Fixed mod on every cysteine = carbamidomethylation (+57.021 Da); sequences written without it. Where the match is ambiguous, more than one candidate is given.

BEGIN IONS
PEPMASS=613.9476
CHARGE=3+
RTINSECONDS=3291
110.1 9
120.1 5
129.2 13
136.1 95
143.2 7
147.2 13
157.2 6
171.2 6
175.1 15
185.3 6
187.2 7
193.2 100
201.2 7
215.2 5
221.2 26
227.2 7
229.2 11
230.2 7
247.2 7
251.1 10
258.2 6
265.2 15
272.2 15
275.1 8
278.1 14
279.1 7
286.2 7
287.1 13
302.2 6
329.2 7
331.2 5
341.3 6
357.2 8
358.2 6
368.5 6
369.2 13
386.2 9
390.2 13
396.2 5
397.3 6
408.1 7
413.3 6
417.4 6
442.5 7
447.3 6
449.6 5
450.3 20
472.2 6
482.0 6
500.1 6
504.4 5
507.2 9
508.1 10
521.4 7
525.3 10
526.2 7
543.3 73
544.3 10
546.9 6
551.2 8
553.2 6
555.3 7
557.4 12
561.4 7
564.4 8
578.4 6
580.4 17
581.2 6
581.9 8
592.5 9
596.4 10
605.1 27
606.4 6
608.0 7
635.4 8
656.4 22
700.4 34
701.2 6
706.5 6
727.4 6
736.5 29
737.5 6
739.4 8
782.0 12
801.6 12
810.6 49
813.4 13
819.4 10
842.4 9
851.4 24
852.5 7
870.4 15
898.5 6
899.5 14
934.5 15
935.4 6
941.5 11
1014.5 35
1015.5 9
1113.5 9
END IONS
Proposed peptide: GYGYGNDVYDGVYNKR, probability 99%
Modifications: none
Chemical formula: C82H114N22O27
Precursor error: -0.8 ppm
Explained intensity: 41%
Bonds covered: 10 of 15
Peak labels: immonium Y (136.1), y(1)-H2O (157.2), y(1) (175.1), a(2) (193.2), b(2) (221.2), b(3) (278.1), y(3) (417.4), y(8)^2 (508.1), y(9)^2 (557.4), y(4) (580.4), y(12)^2 (700.4), b(7) (727.4), y(6) (736.5), y(6) M+1 (737.5), y(13)^2 (782.0), y(14)^2 (810.6), y(7) (851.4), y(7) M+1 (852.5), y(8) (1014.5), y(8) M+1 (1015.5), y(9) (1113.5)

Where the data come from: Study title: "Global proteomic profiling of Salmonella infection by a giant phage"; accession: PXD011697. Conditions of this sample: organism: Salmonella enterica serovar Typhimurium; material: cells; medium: M9CA medium with glucose. The proteins underwent trypsin digestion. Measured on Orbitrap Fusion Lumos. Fragment m/z values are accurate only to about 0.5.